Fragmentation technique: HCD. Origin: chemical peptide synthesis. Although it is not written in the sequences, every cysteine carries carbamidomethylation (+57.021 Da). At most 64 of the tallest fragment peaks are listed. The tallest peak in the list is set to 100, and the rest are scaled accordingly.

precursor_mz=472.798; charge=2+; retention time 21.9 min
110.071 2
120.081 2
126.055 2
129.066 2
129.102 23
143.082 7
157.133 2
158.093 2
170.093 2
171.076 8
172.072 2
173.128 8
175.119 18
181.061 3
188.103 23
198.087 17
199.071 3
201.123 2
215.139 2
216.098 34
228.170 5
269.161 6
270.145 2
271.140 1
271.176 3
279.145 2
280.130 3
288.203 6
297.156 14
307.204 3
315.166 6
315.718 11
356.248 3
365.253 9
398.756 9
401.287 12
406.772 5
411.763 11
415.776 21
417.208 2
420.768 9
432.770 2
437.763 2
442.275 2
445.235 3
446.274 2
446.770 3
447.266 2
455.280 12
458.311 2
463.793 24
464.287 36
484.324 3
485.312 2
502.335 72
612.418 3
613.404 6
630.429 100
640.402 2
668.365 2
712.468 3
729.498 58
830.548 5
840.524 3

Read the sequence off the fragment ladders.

Precursor (2+) at m/z 472.798: neutral mass 943.581 Da.

y ladder from the C-terminus, baseline water + proton = 19.018:
y1 175.119: +156.101 = R
y2 288.203: +113.084 = L/I
y3 401.287: +113.084 = L/I
y4 502.335: +101.048 = T
y5 630.429: +128.094 = K
y6 729.498: +99.069 = V
y7 830.548: +101.050 = T
Final y -> MH+: 114.04 = N

b ions: N-terminus first, starting mass one proton (1.007):
b2 216.098: +215.091 = tentatively N + T, or Q + S, order unknown
b3 315.166: +99.068 = V

Peptide match NTVKTILR; calc. mass 943.581 Da. These steps cannot tell L from I.

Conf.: near certain
Assignments:
- y1-NH3, 158.093
- TV-CO internal, 173.128
- y1, 175.119
- a2, 188.103
- b2-H2O, 198.087
- b2-NH3, 199.071
- TV internal, 201.123
- TI internal, 215.139
- b2, 216.098
- VK internal, 228.170
- y2-NH3, 271.176
- y2, 288.203
- b3-H2O, 297.156
- y5-NH3(2+), 307.204
- b3, 315.166
- y5(2+), 315.718
- y6-H2O(2+), 356.248
- y6(2+), 365.253
- y3, 401.287
- y7-H2O(2+), 406.772
- y7(2+), 415.776
- p-H2O(2+), 463.793
- p-NH3(2+), 464.287
- y4-H2O, 484.324
- y4-NH3, 485.312
- y4, 502.335
- y5-H2O, 612.418
- y5-NH3, 613.404
- y5, 630.429
- y6-NH3, 712.468
- y6, 729.498
- y7, 830.548